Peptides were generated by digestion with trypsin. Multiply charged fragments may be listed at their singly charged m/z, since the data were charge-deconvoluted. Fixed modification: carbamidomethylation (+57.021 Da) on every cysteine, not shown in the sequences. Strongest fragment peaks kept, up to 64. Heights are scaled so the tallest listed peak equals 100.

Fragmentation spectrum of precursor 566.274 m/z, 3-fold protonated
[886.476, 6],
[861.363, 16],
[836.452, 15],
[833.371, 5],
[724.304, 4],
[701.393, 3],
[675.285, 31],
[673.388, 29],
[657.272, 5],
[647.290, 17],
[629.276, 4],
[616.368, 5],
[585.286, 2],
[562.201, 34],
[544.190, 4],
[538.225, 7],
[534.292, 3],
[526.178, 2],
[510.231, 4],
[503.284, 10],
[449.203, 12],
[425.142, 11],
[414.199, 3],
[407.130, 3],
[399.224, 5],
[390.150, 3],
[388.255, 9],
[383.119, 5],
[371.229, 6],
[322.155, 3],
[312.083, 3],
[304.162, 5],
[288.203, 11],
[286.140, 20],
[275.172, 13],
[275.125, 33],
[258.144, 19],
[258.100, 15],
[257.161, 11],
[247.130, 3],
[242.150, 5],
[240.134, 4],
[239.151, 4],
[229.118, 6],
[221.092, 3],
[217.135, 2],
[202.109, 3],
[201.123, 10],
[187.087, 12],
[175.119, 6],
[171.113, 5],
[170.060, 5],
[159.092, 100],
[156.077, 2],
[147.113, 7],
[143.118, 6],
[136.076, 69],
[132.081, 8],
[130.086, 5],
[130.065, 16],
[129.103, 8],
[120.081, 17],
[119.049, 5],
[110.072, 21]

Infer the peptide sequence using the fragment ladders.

Taking the precursor at m/z 566.274 with its charge of 3+, we get a neutral mass of 1695.800 Da.

Beginning at water plus a proton (19.018), read the y ions from the C-terminus:
y1 147.113: +128.095 = K
y2 275.172: +128.059 = Q
y3 388.255: +113.083 = L/I
y4 503.284: +115.029 = D
y5 616.368: +113.084 = L/I
y6 673.388: +57.020 = G
y7 836.452: +163.064 = Y
Gap between the last y ion and the whole peptide (MH+): 860.36 = a stretch of undetermined residues

b series, N-terminal end first, starting from the mass of a proton (1.007):
b2 275.125: +274.118 = possibly H + H
b3 390.150: +115.025 = possibly D
b5 562.201: +172.051 = a gap consistent with D + G
b6 675.285: +113.084 = L/I
b7 861.363: +186.078 = W

Result: [274.118 Da][115.025 Da][172.051 Da]LWYGLDLQK, incomplete where a mass is shown. L stands for leucine or isoleucine, which have the same mass.

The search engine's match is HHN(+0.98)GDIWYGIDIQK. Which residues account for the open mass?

Gap 274.118 -> HH (274.118)
Gap 115.025 -> N(+0.98) (115.027)
Gap 172.051 -> GD (172.048)
Its calculated mass is 1695.801 Da, and the precursor gives 1695.800.

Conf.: high
Explained peaks: 147.11 (y1) | 275.17 (y2) | 388.26 (y3) | 503.28 (y4) | 616.37 (y5) | 673.39 (y6) | 836.45 (y7) | 275.13 (b2) | 390.15 (b3) | 562.20 (b5) | 675.29 (b6) | 861.36 (b7) | 129.10 (y1-H2O) | 130.09 (y1-NH3) | 257.16 (y2-H2O) | 258.14 (y2-NH3) | 371.23 (y3-NH3) | 544.19 (b5-H2O) | 657.27 (b6-H2O) | 247.13 (a2) | 647.29 (a6) | 833.37 (a7) | 143.12 (internal GI-CO) | 171.11 (internal GI) | 201.12 (internal DI-CO) | 221.09 (internal YG) | 229.12 (internal DI) | 242.15 (internal IQ) | 286.14 (internal GDI) | 399.22 (internal GIDI) | 425.14 (internal HN(+0.98)GD) | 449.20 (internal YGID) | 110.07 (imm H) | 136.08 (imm Y) | 159.09 (imm W)